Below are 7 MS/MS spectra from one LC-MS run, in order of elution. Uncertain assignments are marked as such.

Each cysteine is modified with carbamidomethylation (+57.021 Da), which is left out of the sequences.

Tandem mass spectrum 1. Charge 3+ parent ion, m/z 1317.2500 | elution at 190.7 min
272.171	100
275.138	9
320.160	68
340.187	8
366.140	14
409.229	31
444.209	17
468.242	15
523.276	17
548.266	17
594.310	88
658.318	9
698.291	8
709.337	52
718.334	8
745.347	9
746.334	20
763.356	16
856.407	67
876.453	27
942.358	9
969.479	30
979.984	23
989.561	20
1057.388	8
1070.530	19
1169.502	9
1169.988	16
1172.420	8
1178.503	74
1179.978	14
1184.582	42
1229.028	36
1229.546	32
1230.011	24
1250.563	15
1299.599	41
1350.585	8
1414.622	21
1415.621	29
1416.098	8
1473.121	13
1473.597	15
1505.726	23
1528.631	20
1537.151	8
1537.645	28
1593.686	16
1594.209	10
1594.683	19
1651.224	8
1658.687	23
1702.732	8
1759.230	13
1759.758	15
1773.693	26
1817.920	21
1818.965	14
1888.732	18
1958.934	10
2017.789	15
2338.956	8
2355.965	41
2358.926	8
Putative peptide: YGVLDTNIENMELTPLEQDDEDDDNTLFDANHPR with an M+1 precursor (0.60); else YGVLDTNIEN[Deamidated]MELTPLEQDDEDDDNTLFDANHPR (0.25)
Assigned peaks for the leading candidate:
272.171	100	y2
275.138	9	unknown
320.160	68	b3
340.187	8	int PLE
366.140	14	unknown
409.229	31	y3
444.209	17	int LDTN
468.242	15	int PLEQ
523.276	17	y4
548.266	17	b5
594.310	88	y5
658.318	9	unknown
698.291	8	unknown
709.337	52	y6
718.334	8	unknown
745.347	9	b7-H2O
746.334	20	b7-NH3
763.356	16	b7
856.407	67	y7
876.453	27	b8
942.358	9	unknown
969.479	30	y8
979.984	23	unknown
989.561	20	unknown
1057.388	8	unknown
1070.530	19	y9
1169.502	9	y20-H2O++
1169.988	16	y20-NH3++
1172.420	8	unknown
1178.503	74	y20++
1179.978	14	unknown
1184.582	42	y10
1229.028	36	y21++
1229.546	32	unknown
1230.011	24	unknown
1250.563	15	b11
1299.599	41	y11
1350.585	8	unknown
1414.622	21	y12
1415.621	29	y24++
1416.098	8	unknown
1473.121	13	unknown
1473.597	15	unknown
1505.726	23	unknown
1528.631	20	y26-NH3++
1537.151	8	y26++
1537.645	28	y26++ 13C
1593.686	16	y27++
1594.209	10	unknown
1594.683	19	unknown
1651.224	8	unknown
1658.687	23	y14
1702.732	8	unknown
1759.230	13	unknown
1759.758	15	unknown
1773.693	26	unknown
1817.920	21	unknown
1818.965	14	unknown
1888.732	18	y16
1958.934	10	unknown
2017.789	15	unknown
2338.956	8	y20-NH3
2355.965	41	y20
2358.926	8	unknown

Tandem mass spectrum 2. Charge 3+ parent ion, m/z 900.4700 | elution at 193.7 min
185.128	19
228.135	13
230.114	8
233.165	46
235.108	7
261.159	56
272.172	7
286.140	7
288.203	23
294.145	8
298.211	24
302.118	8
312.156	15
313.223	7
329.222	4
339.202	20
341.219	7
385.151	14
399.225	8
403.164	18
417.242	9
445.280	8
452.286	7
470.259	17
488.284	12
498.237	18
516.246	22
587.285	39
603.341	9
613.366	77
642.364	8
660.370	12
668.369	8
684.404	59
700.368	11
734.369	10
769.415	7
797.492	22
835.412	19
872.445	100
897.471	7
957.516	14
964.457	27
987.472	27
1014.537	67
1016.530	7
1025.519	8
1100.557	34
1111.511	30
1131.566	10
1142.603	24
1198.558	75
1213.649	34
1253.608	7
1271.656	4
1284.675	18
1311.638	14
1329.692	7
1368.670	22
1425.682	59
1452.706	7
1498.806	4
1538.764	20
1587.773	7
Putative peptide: AILFSQPLQ[Deamidated]ITDTQQGCIAPVELR (0.45); else AILFSQPLQITDTQQGCIAPVELR with an M+1 precursor (0.35); else AILFSQPLQITDTQ[Deamidated]QGCIAPVELR (0.15)
Assigned peaks for the leading candidate:
185.128	19	b2
228.135	13	unknown
230.114	8	unknown
233.165	46	unknown
235.108	7	unknown
261.159	56	unknown
272.172	7	unknown
286.140	7	unknown
288.203	23	y2
294.145	8	unknown
298.211	24	b3
302.118	8	unknown
312.156	15	unknown
313.223	7	unknown
329.222	4	unknown
339.202	20	int QPL
341.219	7	unknown
385.151	14	unknown
399.225	8	unknown
403.164	18	unknown
417.242	9	y3
445.280	8	b4
452.286	7	unknown
470.259	17	y8-H2O++
488.284	12	unknown
498.237	18	unknown
516.246	22	unknown
587.285	39	unknown
603.341	9	unknown
613.366	77	y5
642.364	8	b6-H2O
660.370	12	b6
668.369	8	unknown
684.404	59	y6
700.368	11	unknown
734.369	10	unknown
769.415	7	unknown
797.492	22	y7
835.412	19	unknown
872.445	100	unknown
897.471	7	unknown
957.516	14	y8
964.457	27	unknown
987.472	27	unknown
1014.537	67	y9
1016.530	7	unknown
1025.519	8	unknown
1100.557	34	unknown
1111.511	30	unknown
1131.566	10	unknown
1142.603	24	y10
1198.558	75	unknown
1213.649	34	unknown
1253.608	7	unknown
1271.656	4	unknown
1284.675	18	unknown
1311.638	14	unknown
1329.692	7	unknown
1368.670	22	unknown
1425.682	59	unknown
1452.706	7	unknown
1498.806	4	unknown
1538.764	20	unknown
1587.773	7	y14

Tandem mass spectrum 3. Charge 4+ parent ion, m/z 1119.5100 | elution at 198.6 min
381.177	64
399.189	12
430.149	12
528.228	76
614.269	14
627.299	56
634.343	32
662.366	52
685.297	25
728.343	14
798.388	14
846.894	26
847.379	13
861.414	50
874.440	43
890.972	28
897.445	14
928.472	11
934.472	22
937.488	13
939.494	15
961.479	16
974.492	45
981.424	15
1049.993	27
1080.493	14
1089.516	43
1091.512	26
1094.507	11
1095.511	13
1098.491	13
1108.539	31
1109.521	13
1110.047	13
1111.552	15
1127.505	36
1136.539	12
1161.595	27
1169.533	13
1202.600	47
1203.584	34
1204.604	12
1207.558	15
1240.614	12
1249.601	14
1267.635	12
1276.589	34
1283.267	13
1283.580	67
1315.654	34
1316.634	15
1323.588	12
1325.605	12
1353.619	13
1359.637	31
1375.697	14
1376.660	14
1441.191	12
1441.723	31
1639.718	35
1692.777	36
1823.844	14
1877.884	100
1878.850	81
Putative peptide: DPSVEVTQDLIDESEEERFEEMPETSHLIDLPTCELNK with an M+1 precursor (0.45); else DPSVEVTQ[Deamidated]DLIDESEEERFEEMPETSHLIDLPTCELNK (0.15)
The extra dalton could be deamidation or an isotope peak.
Assigned peaks for the leading candidate:
381.177	64	b4-H2O
399.189	12	b4
430.149	12	unknown
528.228	76	b5
614.269	14	unknown
627.299	56	b6
634.343	32	unknown
662.366	52	unknown
685.297	25	unknown
728.343	14	b7
798.388	14	unknown
846.894	26	unknown
847.379	13	unknown
861.414	50	y7
874.440	43	unknown
890.972	28	unknown
897.445	14	unknown
928.472	11	unknown
934.472	22	unknown
937.488	13	unknown
939.494	15	unknown
961.479	16	unknown
974.492	45	y8
981.424	15	unknown
1049.993	27	unknown
1080.493	14	unknown
1089.516	43	y9
1091.512	26	unknown
1094.507	11	unknown
1095.511	13	unknown
1098.491	13	unknown
1108.539	31	unknown
1109.521	13	unknown
1110.047	13	unknown
1111.552	15	unknown
1127.505	36	unknown
1136.539	12	unknown
1161.595	27	unknown
1169.533	13	unknown
1202.600	47	y10
1203.584	34	unknown
1204.604	12	unknown
1207.558	15	unknown
1240.614	12	unknown
1249.601	14	unknown
1267.635	12	unknown
1276.589	34	unknown
1283.267	13	y32+++
1283.580	67	unknown
1315.654	34	unknown
1316.634	15	unknown
1323.588	12	unknown
1325.605	12	unknown
1353.619	13	unknown
1359.637	31	unknown
1375.697	14	unknown
1376.660	14	unknown
1441.191	12	unknown
1441.723	31	unknown
1639.718	35	b15-H2O
1692.777	36	unknown
1823.844	14	unknown
1877.884	100	unknown
1878.850	81	unknown

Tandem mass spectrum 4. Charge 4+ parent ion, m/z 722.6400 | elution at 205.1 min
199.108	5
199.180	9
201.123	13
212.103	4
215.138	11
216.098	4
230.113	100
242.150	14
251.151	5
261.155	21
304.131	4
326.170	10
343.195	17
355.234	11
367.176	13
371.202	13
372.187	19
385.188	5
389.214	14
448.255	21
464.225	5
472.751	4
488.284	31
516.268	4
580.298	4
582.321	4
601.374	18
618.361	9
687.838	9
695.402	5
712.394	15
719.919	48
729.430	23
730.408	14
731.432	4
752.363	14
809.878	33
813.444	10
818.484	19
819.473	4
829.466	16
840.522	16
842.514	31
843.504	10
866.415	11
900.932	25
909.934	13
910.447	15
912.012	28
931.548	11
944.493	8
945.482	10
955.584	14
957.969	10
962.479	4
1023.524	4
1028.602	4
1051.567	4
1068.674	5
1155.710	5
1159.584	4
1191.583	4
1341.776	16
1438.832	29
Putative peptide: HIQHTLVDSQSQEDISLLLQLVQNK with an M+1 precursor (0.90)
Assigned peaks:
199.108	5	unknown
199.180	9	unknown
201.123	13	int IS
212.103	4	unknown
215.138	11	int TL
216.098	4	int SQ
230.113	100	unknown
242.150	14	int IQ
251.151	5	b2
261.155	21	y2
304.131	4	unknown
326.170	10	unknown
343.195	17	unknown
355.234	11	int LLQ
367.176	13	unknown
371.202	13	y3-H2O
372.187	19	y3-NH3
385.188	5	unknown
389.214	14	y3
448.255	21	unknown
464.225	5	unknown
472.751	4	b8++
488.284	31	y4
516.268	4	b4
580.298	4	b10++
582.321	4	unknown
601.374	18	y5
618.361	9	unknown
687.838	9	b12++
695.402	5	unknown
712.394	15	b6-H2O
719.919	48	unknown
729.430	23	y6
730.408	14	b6
731.432	4	unknown
752.363	14	b13++
809.878	33	b14++
813.444	10	unknown
818.484	19	unknown
819.473	4	unknown
829.466	16	b7
840.522	16	unknown
842.514	31	y7
843.504	10	unknown
866.415	11	b15++
900.932	25	b16-H2O++
909.934	13	b16++
910.447	15	unknown
912.012	28	unknown
931.548	11	unknown
944.493	8	b8
945.482	10	unknown
955.584	14	y8
957.969	10	b17-NH3++
962.479	4	unknown
1023.524	4	unknown
1028.602	4	unknown
1051.567	4	unknown
1068.674	5	y9
1155.710	5	y10
1159.584	4	b10
1191.583	4	unknown
1341.776	16	unknown
1438.832	29	unknown

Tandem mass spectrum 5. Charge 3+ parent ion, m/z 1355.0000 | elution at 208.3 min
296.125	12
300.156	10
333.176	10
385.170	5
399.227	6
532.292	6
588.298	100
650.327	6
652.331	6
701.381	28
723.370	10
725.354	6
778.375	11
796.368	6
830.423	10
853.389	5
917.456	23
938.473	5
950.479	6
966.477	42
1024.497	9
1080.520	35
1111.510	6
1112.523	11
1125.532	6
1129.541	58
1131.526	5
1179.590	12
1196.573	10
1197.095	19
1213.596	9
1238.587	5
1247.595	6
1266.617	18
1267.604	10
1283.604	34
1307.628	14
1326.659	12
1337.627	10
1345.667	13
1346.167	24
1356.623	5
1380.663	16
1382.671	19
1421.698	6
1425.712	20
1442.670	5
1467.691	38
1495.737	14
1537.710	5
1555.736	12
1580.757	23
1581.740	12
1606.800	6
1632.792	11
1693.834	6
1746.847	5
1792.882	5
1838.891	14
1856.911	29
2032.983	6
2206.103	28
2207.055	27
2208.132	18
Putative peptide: TLGNHSWGIYPESISTLPVDN[Deamidated]SLLSNSVYSELPSAEGK (0.80); else TLGNHSWGIYPESISTLPVDNSLLSNSVYSELPSAEGK with an M+1 precursor (0.15)
The extra dalton could be deamidation or an isotope peak.
Assigned peaks for the leading candidate:
296.125	12	unknown
300.156	10	unknown
333.176	10	y3
385.170	5	int PSAE
399.227	6	unknown
532.292	6	unknown
588.298	100	y6
650.327	6	unknown
652.331	6	unknown
701.381	28	y7
723.370	10	unknown
725.354	6	y14-H2O++
778.375	11	b14++
796.368	6	b7
830.423	10	y8
853.389	5	b8
917.456	23	y9
938.473	5	unknown
950.479	6	unknown
966.477	42	b9
1024.497	9	unknown
1080.520	35	y10
1111.510	6	unknown
1112.523	11	b10-NH3
1125.532	6	unknown
1129.541	58	b10
1131.526	5	unknown
1179.590	12	y11
1196.573	10	unknown
1197.095	19	unknown
1213.596	9	unknown
1238.587	5	unknown
1247.595	6	unknown
1266.617	18	y12
1267.604	10	unknown
1283.604	34	unknown
1307.628	14	unknown
1326.659	12	unknown
1337.627	10	b12-H2O
1345.667	13	y26-H2O++
1346.167	24	y26-NH3++
1356.623	5	unknown
1380.663	16	y13
1382.671	19	unknown
1421.698	6	unknown
1425.712	20	unknown
1442.670	5	b13
1467.691	38	y14
1495.737	14	unknown
1537.710	5	unknown
1555.736	12	b14
1580.757	23	y15
1581.740	12	unknown
1606.800	6	unknown
1632.792	11	unknown
1693.834	6	y16
1746.847	5	unknown
1792.882	5	unknown
1838.891	14	b17-H2O
1856.911	29	b17
2032.983	6	unknown
2206.103	28	unknown
2207.055	27	y21
2208.132	18	unknown

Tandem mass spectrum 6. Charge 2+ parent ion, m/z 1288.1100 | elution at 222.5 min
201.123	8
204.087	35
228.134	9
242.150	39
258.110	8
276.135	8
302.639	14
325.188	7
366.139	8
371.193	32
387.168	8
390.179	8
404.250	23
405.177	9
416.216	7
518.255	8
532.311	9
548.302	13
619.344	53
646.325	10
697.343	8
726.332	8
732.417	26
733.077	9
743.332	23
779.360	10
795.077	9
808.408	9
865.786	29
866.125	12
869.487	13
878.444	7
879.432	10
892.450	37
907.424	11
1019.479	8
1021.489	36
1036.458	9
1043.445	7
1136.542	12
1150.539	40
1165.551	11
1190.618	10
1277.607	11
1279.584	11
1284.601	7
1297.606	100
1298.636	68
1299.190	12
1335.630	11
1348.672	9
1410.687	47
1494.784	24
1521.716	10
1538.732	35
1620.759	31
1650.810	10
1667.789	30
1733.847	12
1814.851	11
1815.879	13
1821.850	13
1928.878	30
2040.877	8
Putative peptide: LQEFQNFEQIFEECISQSAVK with an M+1 precursor (0.90)
Assigned peaks:
201.123	8	int IS
204.087	35	unknown
228.134	9	unknown
242.150	39	b2
258.110	8	unknown
276.135	8	int FQ
302.639	14	unknown
325.188	7	unknown
366.139	8	unknown
371.193	32	b3
387.168	8	unknown
390.179	8	unknown
404.250	23	y4
405.177	9	int QEF
416.216	7	unknown
518.255	8	b4
532.311	9	y5
548.302	13	unknown
619.344	53	y6
646.325	10	b5
697.343	8	y12-NH3++
726.332	8	unknown
732.417	26	y7
733.077	9	unknown
743.332	23	b6-NH3
779.360	10	unknown
795.077	9	unknown
808.408	9	unknown
865.786	29	unknown
866.125	12	unknown
869.487	13	unknown
878.444	7	unknown
879.432	10	a7
892.450	37	y8
907.424	11	b7
1019.479	8	unknown
1021.489	36	y9
1036.458	9	b8
1043.445	7	unknown
1136.542	12	unknown
1150.539	40	y10
1165.551	11	unknown
1190.618	10	unknown
1277.607	11	b10
1279.584	11	y11-H2O
1284.601	7	unknown
1297.606	100	y11
1298.636	68	unknown
1299.190	12	unknown
1335.630	11	unknown
1348.672	9	unknown
1410.687	47	y12
1494.784	24	unknown
1521.716	10	y13-NH3
1538.732	35	y13
1620.759	31	unknown
1650.810	10	unknown
1667.789	30	y14
1733.847	12	unknown
1814.851	11	y15
1815.879	13	unknown
1821.850	13	unknown
1928.878	30	y16
2040.877	8	unknown

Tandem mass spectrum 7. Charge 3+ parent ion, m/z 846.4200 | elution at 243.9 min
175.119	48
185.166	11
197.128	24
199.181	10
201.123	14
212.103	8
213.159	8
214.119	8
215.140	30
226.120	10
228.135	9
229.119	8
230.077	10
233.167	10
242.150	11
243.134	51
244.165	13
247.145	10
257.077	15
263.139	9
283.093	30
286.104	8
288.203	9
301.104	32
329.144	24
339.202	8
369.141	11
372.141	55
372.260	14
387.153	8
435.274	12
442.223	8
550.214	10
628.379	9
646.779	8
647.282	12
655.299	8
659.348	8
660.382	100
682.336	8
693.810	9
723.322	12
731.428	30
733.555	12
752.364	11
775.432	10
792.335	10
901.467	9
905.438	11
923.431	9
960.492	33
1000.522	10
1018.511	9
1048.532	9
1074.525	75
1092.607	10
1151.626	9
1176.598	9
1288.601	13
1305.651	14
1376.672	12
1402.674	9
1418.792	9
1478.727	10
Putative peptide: SDTTYLEILVNDVNDNAPQFLR (0.90)
Assigned peaks:
175.119	48	y1
185.166	11	unknown
197.128	24	unknown
199.181	10	unknown
201.123	14	unknown
212.103	8	unknown
213.159	8	unknown
214.119	8	unknown
215.140	30	unknown
226.120	10	unknown
228.135	9	unknown
229.119	8	unknown
230.077	10	unknown
233.167	10	unknown
242.150	11	unknown
243.134	51	unknown
244.165	13	unknown
247.145	10	unknown
257.077	15	unknown
263.139	9	unknown
283.093	30	unknown
286.104	8	b3-H2O
288.203	9	y2
301.104	32	unknown
329.144	24	int VND
339.202	8	unknown
369.141	11	unknown
372.141	55	unknown
372.260	14	unknown
387.153	8	b4-H2O
435.274	12	y3
442.223	8	unknown
550.214	10	b5-H2O
628.379	9	unknown
646.779	8	unknown
647.282	12	unknown
655.299	8	unknown
659.348	8	unknown
660.382	100	y5
682.336	8	unknown
693.810	9	unknown
723.322	12	unknown
731.428	30	y6
733.555	12	unknown
752.364	11	unknown
775.432	10	unknown
792.335	10	b7-H2O
901.467	9	unknown
905.438	11	b8-H2O
923.431	9	b8
960.492	33	y8
1000.522	10	unknown
1018.511	9	b9-H2O
1048.532	9	unknown
1074.525	75	y9
1092.607	10	unknown
1151.626	9	unknown
1176.598	9	unknown
1288.601	13	unknown
1305.651	14	unknown
1376.672	12	unknown
1402.674	9	y12
1418.792	9	unknown
1478.727	10	unknown

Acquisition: The sample is from Homo sapiens. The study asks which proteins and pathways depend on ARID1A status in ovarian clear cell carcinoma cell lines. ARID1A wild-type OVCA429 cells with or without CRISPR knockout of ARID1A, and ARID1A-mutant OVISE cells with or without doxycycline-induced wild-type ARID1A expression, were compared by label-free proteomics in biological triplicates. Sample details: strain: OVISE; material: cultured cells; genotype: ARID1A mutant with tet-inducible wild-type ARID1A; treatment: doxycycline (ARID1A induction); dose: 1 µg/ml; time: 96 h; medium: RPMI 1640 with 10% fetal calf serum. Protease: trypsin. Fragmentation method: HCD.